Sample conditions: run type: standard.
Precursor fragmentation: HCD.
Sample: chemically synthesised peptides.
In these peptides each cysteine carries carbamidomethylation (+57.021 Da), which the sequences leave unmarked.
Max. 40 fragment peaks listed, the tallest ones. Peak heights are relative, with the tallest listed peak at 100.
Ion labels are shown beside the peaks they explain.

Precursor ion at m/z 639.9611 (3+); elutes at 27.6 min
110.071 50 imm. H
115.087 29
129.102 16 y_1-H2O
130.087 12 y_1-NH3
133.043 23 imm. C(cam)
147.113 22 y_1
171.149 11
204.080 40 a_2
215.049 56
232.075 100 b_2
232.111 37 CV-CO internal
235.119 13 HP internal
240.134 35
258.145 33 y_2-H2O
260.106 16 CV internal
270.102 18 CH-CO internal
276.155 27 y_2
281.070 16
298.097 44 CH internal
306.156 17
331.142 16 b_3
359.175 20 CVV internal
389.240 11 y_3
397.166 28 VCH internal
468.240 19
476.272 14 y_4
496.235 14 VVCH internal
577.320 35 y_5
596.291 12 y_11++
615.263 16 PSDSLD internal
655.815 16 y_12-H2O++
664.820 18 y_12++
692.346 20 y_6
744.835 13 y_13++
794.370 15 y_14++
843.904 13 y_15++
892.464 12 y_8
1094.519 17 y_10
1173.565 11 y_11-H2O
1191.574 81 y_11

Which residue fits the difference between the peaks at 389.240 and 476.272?
Spacing 87.032 -> serine (S), residue mass 87.032.

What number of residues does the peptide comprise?
Length: 17 residues.

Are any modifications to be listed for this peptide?
No reportable modification.

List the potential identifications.
ACVVCHPSDSLDTSIEK (confidence 99%)

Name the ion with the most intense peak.
m/z 232.075 is labelled b_2, which refers to the first 2 residues (AC), charge 1+.